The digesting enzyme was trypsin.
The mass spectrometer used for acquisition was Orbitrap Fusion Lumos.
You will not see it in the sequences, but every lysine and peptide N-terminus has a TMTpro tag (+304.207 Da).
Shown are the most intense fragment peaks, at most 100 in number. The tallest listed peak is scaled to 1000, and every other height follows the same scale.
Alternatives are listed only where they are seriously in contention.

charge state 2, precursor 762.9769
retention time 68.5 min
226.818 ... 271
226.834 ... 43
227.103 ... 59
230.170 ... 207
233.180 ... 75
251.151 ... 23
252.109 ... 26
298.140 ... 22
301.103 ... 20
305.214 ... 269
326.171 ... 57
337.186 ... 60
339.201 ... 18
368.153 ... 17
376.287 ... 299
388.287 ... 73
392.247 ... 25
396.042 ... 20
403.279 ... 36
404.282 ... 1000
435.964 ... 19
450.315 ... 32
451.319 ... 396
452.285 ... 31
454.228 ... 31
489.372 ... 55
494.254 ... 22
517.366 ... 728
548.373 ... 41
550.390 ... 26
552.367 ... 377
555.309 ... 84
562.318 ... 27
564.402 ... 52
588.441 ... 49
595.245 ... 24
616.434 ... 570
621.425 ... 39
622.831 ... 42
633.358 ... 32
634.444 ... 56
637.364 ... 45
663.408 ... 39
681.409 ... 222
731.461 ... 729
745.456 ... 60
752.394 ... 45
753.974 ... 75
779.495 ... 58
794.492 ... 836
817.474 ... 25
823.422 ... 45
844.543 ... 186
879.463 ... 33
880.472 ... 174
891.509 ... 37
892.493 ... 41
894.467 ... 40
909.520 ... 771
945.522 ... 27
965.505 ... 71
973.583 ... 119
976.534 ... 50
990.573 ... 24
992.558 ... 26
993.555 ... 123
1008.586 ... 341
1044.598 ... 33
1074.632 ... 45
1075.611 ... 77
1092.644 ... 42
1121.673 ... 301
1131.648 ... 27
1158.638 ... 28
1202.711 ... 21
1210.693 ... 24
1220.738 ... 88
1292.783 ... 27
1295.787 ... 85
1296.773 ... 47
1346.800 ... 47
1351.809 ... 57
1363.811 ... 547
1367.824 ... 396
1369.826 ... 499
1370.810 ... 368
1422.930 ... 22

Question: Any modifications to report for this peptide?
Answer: Yes (deamidation on N4).

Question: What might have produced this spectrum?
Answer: VIVN[Deamidated]LETK - high, 99%

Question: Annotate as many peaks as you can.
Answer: 404.282 -> b1, 794.492 -> y4, 909.520 -> y5, 731.461 -> b4, 517.366 -> b2, 616.434 -> b3, 451.319 -> y1, 552.367 -> y2, 1008.586 -> y6, 1121.673 -> y7, 376.287 -> a1, 305.214 -> intact tag, 681.409 -> y3, 844.543 -> b5, 973.583 -> b6, 753.974 -> precursor-H2O++, 489.372 -> a2, 588.441 -> a3, 1074.632 -> b7, 892.493 -> y5-NH3, 891.509 -> y5-H2O, 990.573 -> y6-H2O

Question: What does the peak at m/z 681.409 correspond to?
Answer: m/z 681.409 = y3; the last 3 residues (ETK), charge 1+.

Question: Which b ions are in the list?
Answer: b1, b2, b3, b4, b5, b6 and b7.